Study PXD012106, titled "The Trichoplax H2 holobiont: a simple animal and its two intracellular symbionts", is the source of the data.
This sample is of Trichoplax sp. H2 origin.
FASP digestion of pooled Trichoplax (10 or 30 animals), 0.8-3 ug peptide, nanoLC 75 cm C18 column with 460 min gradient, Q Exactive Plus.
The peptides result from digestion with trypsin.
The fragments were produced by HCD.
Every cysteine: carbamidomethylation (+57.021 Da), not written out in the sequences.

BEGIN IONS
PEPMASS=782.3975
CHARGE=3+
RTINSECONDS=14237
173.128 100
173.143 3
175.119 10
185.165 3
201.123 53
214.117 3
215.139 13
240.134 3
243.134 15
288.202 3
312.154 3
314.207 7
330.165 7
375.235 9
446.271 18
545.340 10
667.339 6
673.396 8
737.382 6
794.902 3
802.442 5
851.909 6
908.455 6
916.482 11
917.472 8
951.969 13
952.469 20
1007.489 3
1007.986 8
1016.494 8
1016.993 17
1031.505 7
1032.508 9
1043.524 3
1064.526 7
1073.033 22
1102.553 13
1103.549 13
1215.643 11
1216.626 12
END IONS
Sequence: TVLESLDDEKLADNEQVASLR
ID confidence: 99%
Lower-ranked matches: none close
Calculated mass: 2344.1758 Da
Precursor mass error: -2.2 ppm
Intensity explained: 90%
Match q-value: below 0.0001
Neutral mass: 2344.171 Da
Order not shown by the fragments: T1-V2, D7-K10
Peak labels: 173.128: a2 | 201.123: b2 | 1073.033: y19++ | 952.469: y17++ isotope | 446.271: y4 | 1016.993: y18++ isotope | 243.134: int(LE) | 1103.549: y10 isotope | 1102.553: y10 | 951.969: y17++ | 215.139: int(LE-CO) | 916.482: y8 | 1215.643: y11 | 545.340: y5 | 175.119: y1 | 1032.508: y9 isotope | 375.235: y3 | 673.396: y6 | 1007.986: y18-NH3++ | 1016.494: y18++ | 314.207: b3 | 330.165: int(LES) | 1031.505: y9 | 1064.526: y19-NH3++ | 851.909: y15++ | 908.455: y16++ | 802.442: y7 | 1007.489: y18-H2O++ | 312.154: int(LES-H2O) | 288.202: y2